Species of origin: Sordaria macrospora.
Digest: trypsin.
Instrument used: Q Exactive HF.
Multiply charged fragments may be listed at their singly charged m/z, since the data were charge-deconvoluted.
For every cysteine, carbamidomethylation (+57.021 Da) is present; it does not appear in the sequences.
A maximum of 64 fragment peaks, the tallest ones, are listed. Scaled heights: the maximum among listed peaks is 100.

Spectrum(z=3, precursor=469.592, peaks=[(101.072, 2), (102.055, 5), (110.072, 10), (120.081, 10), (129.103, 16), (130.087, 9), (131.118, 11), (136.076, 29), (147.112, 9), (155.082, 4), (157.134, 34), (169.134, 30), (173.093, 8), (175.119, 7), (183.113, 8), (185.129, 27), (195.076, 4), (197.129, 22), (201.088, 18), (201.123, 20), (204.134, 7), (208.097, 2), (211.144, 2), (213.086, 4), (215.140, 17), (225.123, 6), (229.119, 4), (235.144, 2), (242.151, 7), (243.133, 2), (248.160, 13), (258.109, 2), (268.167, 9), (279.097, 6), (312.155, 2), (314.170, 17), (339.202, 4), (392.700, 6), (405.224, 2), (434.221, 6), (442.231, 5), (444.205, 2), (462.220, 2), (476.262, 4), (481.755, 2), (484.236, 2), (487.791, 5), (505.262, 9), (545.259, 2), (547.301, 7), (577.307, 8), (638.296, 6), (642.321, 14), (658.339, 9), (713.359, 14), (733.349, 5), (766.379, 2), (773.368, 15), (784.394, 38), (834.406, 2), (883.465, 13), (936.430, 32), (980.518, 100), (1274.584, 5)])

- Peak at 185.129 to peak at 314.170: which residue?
  Subtraction gives 129.041, which matches the residue mass of glutamate (E) (129.043).

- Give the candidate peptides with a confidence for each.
  LAELPVAAHAGETK
Probability: 0.99
Lower-ranked matches: nothing close

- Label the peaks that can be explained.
  102.055 Imm-E, 110.072 Imm-H, 129.103 y1-H2O, 130.087 y1-NH3, 147.112 y1, 157.134 a2, 169.134 PV-CO internal, 173.093 AE-CO internal, 185.129 b2, 197.129 PV internal, 201.088 AE internal, 211.144 LP internal, 215.140 EL-CO internal, 225.123 EL-H2O internal, 242.151 VAA internal, 243.133 EL internal, 248.160 y2, 258.109 AGE internal, 268.167 PVA internal, 314.170 b3, 339.202 PVAA internal, 392.700 y8^2+, 434.221 y4, 442.231 y9^2+, 476.262 PVAAH internal, 481.755 y10-H2O^2+, 505.262 y5, 547.301 y11^2+, 642.321 y6, 713.359 y7, 766.379 y8-H2O, 784.394 y8, 883.465 y9, 980.518 y10